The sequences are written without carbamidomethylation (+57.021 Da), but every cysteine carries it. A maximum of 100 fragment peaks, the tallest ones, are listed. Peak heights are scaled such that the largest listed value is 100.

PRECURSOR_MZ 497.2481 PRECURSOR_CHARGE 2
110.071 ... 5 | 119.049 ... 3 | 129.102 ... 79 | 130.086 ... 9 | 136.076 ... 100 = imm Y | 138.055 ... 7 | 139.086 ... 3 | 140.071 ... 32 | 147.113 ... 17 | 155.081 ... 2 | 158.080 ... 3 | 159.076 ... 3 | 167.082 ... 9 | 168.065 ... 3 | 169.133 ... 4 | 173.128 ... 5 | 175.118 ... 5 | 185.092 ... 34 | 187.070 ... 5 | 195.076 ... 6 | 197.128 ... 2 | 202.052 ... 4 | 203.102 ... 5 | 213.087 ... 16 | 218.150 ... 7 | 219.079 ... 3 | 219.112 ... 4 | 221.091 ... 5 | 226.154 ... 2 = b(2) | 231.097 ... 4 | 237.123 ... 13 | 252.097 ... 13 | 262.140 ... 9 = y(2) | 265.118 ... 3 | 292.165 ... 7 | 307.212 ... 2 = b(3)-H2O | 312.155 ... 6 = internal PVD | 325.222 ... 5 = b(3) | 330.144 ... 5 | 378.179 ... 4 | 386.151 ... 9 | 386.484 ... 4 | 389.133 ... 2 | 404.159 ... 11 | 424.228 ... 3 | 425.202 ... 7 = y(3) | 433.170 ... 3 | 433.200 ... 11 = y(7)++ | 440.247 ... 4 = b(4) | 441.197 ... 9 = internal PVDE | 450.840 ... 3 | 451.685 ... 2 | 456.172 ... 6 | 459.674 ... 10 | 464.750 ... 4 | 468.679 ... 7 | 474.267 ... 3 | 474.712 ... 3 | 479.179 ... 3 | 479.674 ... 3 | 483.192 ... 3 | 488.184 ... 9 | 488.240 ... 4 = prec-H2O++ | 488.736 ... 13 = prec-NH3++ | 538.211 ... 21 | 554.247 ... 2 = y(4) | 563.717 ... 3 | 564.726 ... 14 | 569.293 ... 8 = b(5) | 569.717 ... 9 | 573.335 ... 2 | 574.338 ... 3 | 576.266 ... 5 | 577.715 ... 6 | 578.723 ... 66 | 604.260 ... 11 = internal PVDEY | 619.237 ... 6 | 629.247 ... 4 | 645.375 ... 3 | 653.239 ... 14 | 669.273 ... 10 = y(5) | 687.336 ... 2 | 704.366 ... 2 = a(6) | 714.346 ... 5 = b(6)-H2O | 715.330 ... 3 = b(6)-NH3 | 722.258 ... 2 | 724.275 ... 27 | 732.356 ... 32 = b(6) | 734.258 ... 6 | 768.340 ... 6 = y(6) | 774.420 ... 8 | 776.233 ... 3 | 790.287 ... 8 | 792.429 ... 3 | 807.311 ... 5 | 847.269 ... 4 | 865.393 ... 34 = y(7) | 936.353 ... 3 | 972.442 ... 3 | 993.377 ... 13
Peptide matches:
  KPVDEYKD - 0.99
PTMs: none
Calculated mass: 992.4815 Da
Precursor mass error: +0.2 ppm
Explained intensity: 30%
Cleavages seen: 6 of 7
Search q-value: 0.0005
Taxon: Homo sapiens
Observed mass: 992.482 Da
Specificity: one end was not made by the enzyme
Order not fixed by the main ion series: K7-D8

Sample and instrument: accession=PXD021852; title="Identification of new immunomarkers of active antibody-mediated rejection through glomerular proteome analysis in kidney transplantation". The sample was sourced from Homo sapiens. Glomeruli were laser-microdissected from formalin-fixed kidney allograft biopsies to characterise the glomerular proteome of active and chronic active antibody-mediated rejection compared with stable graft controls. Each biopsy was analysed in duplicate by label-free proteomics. Recorded for this sample: material: laser-microdissected glomeruli from FFPE kidney allograft biopsy. Digestion was done with trypsin. Acquisition instrument: Orbitrap Fusion Lumos.